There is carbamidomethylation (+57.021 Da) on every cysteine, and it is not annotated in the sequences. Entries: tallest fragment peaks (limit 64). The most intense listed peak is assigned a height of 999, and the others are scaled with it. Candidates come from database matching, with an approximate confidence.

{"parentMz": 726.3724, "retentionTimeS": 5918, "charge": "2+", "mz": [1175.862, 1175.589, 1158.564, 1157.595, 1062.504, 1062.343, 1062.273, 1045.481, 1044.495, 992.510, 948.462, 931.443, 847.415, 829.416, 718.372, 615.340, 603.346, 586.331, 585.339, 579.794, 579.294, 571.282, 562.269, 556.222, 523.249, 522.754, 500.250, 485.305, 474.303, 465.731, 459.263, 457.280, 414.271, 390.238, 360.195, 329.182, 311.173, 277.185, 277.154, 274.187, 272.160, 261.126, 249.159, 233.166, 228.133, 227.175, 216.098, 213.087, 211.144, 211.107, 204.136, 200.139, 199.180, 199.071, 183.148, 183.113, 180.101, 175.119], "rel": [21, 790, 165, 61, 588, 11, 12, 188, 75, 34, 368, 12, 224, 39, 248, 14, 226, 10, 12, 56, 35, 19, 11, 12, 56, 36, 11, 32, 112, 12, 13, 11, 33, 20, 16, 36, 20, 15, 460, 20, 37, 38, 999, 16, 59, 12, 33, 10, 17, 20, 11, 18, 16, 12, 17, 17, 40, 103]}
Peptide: YILNTEDESLVR
Estimated probability: 99%
Other candidates: none
Modified residues: none
Precursor mass error: -0.1 ppm
Intensity explained: 87%
Cleavages seen: 9 of 11
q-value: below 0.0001
Protein: PilZ domain-containing protein (Bd1007, Q6MP57)
Position in protein: 14-25
Organism: Bdellovibrio bacteriovorus
Order not shown by the fragments: Y1-I2, S9-L10
Assignments:
y1	175.119
y2	274.187
y4	474.303
y5	603.346
y6	718.372
y7	847.415
y8	948.462
y9	1062.504
y10	1175.589
b2	277.154
b3	390.238
y4-NH3	457.280
y5-H2O	585.339
y8-NH3	931.443
y8-H2O++	465.731
y9-H2O	1044.495
y9-NH3	1045.481
y9-H2O++	522.754
y10-NH3	1158.564
y10-H2O++	579.294
a2	249.159
internal IL-CO	199.180
internal LN-CO	200.139
internal NT	216.098
internal IL	227.175
internal LN	228.133
internal LNT-H2O	311.173
internal LNT	329.182

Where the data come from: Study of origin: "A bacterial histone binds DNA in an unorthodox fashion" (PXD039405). Experimental condition: organism: Bdellovibrio bacteriovorus; material: cells; extract: whole cell extract; method: Q Exactive, HCD, 120 min gradient. The digestion used trypsin. The fragments were produced by HCD.